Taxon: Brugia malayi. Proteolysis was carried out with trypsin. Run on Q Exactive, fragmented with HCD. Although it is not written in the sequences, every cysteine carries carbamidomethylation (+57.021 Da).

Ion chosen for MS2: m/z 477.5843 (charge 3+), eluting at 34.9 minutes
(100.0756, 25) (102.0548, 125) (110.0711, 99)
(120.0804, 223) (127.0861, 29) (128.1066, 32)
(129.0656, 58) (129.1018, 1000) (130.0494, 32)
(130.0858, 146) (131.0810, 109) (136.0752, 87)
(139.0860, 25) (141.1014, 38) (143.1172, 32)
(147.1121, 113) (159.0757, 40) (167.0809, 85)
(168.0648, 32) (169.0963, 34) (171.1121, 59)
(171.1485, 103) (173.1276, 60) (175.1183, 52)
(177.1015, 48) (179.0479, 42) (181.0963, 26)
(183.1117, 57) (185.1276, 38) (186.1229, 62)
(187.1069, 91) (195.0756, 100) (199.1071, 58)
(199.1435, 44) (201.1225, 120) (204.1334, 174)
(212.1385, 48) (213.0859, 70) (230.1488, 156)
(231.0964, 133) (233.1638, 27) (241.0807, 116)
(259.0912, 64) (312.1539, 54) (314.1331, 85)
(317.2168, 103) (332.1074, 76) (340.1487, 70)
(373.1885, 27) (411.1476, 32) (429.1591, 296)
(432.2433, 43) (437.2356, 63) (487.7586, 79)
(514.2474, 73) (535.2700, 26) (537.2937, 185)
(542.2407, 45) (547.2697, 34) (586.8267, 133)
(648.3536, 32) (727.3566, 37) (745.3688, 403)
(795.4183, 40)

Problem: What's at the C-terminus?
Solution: Lysine, K.

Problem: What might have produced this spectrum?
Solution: EEVVTKPTDDIGK
How sure: secure, 99%
Competing matches: none

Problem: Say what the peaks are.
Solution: 102.0548 is a1; 129.1018 is y1-18; 130.0858 is y1-17; 147.1121 is y1; 186.1229 is y2-18; 187.1069 is y2-17; 204.1334 is y2; 231.0964 is a2; 241.0807 is b2-18; 259.0912 is b2; 314.1331 is internal-PTD; 317.2168 is y3; 332.1074 is internal-TDD; 340.1487 is b3-18; 373.1885 is y7^2+; 429.1591 is internal-PTDD; 432.2433 is y4; 437.2356 is y8^2+; 487.7586 is y9^2+; 537.2937 is y10^2+; 542.2407 is internal-PTDDI; 547.2697 is y5; 586.8267 is y11^2+; 727.3566 is y7-18; 745.3688 is y7

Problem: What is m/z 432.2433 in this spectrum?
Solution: m/z 432.2433 is identified as y4, representing the last 4 residues (DIGK), charge 1+.

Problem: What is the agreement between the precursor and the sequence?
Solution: The mass error is +0.7 ppm, as the calculated m/z is 477.5840.

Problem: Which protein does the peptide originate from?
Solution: Large ribosomal subunit protein uL22 (bma-rpl-17, A0A0K0JP61), residues 156 to 168.